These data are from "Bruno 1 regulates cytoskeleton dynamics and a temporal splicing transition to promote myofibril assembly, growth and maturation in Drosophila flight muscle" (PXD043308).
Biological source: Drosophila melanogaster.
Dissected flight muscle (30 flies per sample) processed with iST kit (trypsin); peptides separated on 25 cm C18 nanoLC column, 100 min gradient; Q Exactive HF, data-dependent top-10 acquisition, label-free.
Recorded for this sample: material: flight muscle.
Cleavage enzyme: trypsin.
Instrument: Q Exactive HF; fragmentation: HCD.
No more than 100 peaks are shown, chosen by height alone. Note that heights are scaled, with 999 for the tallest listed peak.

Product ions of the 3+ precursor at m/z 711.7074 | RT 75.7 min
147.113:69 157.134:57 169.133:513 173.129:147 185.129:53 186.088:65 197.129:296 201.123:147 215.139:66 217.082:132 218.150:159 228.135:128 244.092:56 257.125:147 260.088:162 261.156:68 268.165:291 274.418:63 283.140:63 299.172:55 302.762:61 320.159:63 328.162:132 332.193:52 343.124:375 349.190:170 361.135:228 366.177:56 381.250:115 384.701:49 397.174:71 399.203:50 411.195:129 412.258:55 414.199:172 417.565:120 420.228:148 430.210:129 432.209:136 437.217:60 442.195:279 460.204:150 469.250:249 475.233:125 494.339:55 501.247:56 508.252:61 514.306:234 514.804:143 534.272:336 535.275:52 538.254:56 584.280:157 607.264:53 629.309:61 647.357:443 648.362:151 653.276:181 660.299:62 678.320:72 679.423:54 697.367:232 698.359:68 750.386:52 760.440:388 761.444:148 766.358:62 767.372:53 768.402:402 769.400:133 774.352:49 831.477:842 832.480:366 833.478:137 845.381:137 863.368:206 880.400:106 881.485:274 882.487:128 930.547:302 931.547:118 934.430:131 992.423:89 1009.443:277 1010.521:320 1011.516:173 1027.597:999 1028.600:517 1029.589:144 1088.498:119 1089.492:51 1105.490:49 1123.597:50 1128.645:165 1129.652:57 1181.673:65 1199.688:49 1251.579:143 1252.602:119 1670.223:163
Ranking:
#1 SGDTVFAGGAAATPVALLNAMAK [99%]
Formula: C93H153N25O30S
Calculated mass: 2132.0936 Da
Precursor mass error: +3.2 ppm
Explained intensity: 64%
Bond coverage: 16 of 22
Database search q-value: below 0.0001
Source protein: GM14349p (anon-WO0153538.36, Q9VAC1)
Location: 60-82
Precursor neutral mass: 2132.100 Da
Peak labels: 147.11 = y1, 218.15 = y2, 349.19 = y3, 420.23 = y4, 534.27 = y5, 647.36 = y6, 760.44 = y7, 831.48 = y8, 930.55 = y9, 1027.60 = y10, 514.31 = y10(2+), 1128.65 = y11, 1199.69 = y12, 260.09 = b3, 361.14 = b4, 460.20 = b5, 678.32 = b7, 934.43 = b11, 201.12 = y2-NH3, 1181.67 = y12-H2O, 343.12 = b4-H2O, 442.20 = b5-H2O, 660.30 = b7-H2O, 774.35 = b9-H2O, 845.38 = b10-H2O, 1088.50 = b13-H2O, 432.21 = a5, 157.13 = AL-CO internal, 169.13 = PV-CO internal, 185.13 = AL internal, 186.09 = NA internal, 197.13 = PV internal, 217.08 = DT internal, 228.14 = LN internal, 257.13 = AGGA internal, 268.17 = PVA internal, 299.17 = LNA internal, 381.25 = PVAL internal, 412.26 = ALLN internal, 430.21 = LNAM internal, 514.80 = y10(2+) M+1, 535.28 = y5 M+1, 648.36 = y6 M+1, 761.44 = y7 M+1, 832.48 = y8 M+1, 833.48 = y8 M+2, 931.55 = y9 M+1, 1028.60 = y10 M+1, 1089.49 = b13-H2O M+1, 1129.65 = y11 M+1